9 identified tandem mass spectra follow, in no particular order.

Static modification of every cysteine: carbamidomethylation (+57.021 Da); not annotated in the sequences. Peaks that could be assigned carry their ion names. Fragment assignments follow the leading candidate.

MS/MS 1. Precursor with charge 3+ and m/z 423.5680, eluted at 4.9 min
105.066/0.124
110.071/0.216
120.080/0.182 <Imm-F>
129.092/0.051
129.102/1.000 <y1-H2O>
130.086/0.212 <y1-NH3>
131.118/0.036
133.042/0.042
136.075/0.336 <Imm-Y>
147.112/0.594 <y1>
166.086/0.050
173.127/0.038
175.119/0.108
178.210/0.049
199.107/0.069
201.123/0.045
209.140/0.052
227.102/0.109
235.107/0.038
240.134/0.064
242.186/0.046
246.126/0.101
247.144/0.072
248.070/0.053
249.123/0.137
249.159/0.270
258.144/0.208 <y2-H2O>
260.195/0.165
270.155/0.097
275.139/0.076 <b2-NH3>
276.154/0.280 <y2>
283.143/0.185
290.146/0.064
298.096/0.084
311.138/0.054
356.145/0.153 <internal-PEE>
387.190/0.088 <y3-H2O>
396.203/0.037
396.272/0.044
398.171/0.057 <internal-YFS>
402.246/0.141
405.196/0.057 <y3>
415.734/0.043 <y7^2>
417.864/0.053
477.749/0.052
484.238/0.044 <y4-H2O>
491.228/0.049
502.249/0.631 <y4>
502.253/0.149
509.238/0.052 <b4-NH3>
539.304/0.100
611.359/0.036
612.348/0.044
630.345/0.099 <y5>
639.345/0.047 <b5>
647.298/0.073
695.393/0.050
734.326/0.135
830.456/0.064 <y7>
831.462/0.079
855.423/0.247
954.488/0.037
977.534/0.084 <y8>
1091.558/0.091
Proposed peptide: KYFSLKPEEK
Conf.: high
Lower-ranked matches: none found
Mods: none
Mass error: +0.7 ppm

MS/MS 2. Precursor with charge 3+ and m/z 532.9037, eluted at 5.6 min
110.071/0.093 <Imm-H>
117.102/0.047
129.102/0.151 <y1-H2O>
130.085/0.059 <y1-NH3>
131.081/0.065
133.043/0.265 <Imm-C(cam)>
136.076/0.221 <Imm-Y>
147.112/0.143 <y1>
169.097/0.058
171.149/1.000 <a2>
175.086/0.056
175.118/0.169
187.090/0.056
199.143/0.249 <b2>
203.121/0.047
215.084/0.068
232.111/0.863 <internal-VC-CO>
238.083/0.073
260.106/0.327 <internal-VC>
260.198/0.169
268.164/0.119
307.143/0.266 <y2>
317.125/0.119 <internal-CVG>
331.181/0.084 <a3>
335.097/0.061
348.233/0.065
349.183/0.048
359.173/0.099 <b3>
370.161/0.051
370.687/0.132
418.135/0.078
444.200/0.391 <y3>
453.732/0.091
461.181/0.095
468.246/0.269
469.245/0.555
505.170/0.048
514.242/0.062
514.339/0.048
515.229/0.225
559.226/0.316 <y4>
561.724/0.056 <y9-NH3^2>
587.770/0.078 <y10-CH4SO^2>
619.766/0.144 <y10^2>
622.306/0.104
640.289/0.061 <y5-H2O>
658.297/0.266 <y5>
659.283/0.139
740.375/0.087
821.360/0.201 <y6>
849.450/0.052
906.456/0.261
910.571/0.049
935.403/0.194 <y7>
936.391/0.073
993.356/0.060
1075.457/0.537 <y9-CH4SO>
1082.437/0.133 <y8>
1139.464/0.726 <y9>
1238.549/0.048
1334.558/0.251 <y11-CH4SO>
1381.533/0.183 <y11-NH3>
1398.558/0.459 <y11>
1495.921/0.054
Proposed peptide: VVCVGM[Oxidation]NYVDHCK
Conf.: high
Lower-ranked matches: none found
Mods: oxidation on M6
Mass error: -0.1 ppm

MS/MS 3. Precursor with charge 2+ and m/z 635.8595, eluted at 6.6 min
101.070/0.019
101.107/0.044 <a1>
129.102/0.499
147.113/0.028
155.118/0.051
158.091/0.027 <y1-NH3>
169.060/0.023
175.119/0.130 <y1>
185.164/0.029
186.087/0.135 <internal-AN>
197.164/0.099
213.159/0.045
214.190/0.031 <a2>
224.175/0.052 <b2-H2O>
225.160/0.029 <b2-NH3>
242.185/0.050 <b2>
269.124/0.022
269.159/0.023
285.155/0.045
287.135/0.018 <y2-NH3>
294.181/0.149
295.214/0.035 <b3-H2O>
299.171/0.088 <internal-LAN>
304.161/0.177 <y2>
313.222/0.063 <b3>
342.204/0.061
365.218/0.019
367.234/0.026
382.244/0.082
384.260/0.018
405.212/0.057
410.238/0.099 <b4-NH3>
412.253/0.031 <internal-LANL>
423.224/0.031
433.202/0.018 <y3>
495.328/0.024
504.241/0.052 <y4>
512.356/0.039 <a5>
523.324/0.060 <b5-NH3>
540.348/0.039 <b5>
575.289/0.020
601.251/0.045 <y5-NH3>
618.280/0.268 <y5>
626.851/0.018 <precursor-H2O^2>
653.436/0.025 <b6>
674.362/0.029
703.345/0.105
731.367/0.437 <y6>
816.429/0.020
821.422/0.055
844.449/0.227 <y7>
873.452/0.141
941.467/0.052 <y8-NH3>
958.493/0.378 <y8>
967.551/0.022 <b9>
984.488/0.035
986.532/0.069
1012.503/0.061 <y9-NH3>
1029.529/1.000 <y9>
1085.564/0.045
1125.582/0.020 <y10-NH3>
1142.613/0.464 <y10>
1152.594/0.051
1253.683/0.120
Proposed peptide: KLANLINAEER
Conf.: high
Lower-ranked matches: none found
Mods: none
Mass error: +0.3 ppm

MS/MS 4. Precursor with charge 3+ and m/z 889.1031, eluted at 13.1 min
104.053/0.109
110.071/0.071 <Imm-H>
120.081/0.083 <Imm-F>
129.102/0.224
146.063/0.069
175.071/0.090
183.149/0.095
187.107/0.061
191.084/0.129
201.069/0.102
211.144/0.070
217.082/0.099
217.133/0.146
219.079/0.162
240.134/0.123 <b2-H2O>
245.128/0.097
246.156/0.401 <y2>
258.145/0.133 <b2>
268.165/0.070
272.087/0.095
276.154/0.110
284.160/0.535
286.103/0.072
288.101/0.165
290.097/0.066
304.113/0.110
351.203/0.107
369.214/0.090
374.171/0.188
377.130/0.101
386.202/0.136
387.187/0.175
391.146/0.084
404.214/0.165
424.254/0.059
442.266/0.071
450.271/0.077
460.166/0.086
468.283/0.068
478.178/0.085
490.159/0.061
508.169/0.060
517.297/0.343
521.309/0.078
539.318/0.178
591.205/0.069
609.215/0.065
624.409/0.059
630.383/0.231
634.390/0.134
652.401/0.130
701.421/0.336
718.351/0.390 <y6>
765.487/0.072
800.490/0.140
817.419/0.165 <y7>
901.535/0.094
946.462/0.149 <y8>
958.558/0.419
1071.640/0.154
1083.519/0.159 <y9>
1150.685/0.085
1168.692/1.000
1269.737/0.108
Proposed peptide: KEPFELEAFYTNLHEVPYPDAR
Conf.: fairly high
Lower-ranked matches: none found
Mods: none
Mass error: +0.5 ppm

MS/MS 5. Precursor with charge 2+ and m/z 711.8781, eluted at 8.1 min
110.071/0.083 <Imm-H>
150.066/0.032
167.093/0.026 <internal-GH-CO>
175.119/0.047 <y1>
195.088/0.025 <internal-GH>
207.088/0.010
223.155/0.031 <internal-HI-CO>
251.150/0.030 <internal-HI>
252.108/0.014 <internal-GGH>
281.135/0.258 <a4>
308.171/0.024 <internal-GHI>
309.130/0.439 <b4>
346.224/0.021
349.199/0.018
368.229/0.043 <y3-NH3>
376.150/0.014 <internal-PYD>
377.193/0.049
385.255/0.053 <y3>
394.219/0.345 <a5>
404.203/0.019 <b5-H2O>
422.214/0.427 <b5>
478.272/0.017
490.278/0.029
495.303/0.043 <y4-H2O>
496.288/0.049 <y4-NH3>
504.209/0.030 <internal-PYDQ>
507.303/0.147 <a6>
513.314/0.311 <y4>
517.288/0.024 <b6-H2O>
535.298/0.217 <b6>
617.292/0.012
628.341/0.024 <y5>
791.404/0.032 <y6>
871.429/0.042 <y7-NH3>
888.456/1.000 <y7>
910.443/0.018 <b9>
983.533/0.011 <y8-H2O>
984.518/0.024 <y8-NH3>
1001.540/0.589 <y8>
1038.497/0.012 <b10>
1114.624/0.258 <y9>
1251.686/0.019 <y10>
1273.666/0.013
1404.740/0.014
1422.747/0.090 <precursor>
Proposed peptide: GGGHILPYDQPLR
Conf.: high
Lower-ranked matches: none found
Mods: none
Mass error: +0.1 ppm

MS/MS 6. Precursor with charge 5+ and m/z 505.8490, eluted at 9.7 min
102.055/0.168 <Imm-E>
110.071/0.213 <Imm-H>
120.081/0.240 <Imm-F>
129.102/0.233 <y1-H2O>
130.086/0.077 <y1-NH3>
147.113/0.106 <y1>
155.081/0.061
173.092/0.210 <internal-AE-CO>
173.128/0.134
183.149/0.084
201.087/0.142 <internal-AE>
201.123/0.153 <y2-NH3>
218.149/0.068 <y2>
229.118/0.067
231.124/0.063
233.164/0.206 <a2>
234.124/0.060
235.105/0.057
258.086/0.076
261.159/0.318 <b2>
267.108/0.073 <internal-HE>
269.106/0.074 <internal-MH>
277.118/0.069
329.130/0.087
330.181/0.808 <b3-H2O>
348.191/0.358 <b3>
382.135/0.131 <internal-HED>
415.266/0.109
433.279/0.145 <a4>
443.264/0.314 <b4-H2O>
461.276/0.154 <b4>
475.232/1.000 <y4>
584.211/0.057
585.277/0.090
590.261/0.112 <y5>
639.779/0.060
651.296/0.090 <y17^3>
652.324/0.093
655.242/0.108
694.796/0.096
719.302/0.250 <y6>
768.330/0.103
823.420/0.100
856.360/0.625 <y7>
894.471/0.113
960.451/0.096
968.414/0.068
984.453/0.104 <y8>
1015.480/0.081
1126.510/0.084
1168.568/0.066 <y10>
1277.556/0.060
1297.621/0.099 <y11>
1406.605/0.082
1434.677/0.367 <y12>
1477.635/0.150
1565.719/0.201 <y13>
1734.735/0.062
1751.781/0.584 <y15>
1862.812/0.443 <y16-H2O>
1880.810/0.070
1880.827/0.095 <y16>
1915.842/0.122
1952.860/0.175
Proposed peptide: IFSIIAEGEMHEAIKHEDPCAK
Conf.: high
Lower-ranked matches: none found
Mods: only the fixed ones
Mass error: -0.2 ppm

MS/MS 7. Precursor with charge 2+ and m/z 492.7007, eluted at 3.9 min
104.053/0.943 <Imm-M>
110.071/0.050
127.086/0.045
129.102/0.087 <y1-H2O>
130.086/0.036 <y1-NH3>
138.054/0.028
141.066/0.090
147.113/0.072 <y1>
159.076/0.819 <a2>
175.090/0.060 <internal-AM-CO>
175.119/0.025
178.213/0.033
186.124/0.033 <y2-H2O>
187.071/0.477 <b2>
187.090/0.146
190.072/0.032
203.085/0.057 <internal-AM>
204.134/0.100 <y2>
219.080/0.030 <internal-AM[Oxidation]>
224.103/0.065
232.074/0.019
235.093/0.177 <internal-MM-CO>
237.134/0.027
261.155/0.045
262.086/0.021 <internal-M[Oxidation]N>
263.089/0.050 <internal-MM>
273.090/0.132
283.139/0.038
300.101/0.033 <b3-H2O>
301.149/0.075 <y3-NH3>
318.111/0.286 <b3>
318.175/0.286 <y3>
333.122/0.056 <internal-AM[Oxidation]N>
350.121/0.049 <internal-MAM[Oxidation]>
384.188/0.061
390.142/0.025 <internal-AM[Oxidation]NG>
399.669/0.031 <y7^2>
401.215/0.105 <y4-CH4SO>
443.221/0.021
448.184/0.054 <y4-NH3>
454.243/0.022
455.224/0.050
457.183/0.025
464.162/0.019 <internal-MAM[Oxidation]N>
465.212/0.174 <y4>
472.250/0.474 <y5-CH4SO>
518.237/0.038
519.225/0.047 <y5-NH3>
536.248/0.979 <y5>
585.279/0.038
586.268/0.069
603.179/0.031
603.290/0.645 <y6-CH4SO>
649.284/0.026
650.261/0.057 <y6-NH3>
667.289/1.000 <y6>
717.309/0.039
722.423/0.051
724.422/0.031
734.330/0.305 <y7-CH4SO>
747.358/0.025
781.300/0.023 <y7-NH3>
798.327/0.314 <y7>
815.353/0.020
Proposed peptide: DAMMAM[Oxidation]NGK
Conf.: high
Lower-ranked matches: none found
Mods: oxidation on M6
Mass error: -0.6 ppm

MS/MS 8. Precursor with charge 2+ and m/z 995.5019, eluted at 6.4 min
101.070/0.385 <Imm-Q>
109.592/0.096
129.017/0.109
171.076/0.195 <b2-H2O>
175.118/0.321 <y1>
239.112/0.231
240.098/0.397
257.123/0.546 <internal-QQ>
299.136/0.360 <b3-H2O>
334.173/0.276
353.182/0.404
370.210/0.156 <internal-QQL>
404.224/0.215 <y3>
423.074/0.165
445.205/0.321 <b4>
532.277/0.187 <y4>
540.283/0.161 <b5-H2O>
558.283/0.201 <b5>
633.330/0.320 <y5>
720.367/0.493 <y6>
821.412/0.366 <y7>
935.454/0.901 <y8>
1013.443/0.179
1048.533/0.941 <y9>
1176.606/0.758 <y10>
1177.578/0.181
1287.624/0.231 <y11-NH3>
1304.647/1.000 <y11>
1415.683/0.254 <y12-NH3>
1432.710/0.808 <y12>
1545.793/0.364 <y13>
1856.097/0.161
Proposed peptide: STQQLQQQLNTSTQQTR
Conf.: high
Lower-ranked matches: none found
Mods: none
Mass error: +0.9 ppm

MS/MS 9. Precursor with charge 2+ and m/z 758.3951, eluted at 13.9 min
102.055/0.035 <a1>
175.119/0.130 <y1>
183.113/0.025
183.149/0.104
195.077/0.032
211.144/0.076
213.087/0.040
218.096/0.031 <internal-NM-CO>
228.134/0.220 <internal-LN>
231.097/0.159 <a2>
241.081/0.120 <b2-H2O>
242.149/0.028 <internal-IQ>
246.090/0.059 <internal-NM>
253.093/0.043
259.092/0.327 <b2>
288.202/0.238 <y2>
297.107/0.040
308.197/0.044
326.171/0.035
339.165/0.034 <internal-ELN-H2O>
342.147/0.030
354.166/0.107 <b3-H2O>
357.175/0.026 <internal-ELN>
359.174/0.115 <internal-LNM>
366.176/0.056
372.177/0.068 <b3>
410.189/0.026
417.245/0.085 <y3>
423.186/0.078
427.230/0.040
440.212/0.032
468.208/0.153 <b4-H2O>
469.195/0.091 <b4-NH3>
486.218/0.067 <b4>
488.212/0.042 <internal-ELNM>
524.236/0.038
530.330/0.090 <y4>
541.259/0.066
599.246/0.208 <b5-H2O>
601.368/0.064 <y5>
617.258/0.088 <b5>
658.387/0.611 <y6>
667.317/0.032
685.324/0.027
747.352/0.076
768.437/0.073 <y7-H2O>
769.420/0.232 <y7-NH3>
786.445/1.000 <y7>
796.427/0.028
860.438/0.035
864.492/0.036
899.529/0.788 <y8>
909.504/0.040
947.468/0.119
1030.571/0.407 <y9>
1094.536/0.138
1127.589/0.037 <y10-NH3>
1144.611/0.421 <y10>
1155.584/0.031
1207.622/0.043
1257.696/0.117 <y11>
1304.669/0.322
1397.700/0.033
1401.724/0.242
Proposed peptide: EELNMIQGALELR
Conf.: high
Lower-ranked matches: none found
Mods: none
Mass error: -0.4 ppm

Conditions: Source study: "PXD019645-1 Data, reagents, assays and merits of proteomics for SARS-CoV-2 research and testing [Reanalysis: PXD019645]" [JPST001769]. Protease: trypsin. Instrument: Orbitrap Fusion Lumos.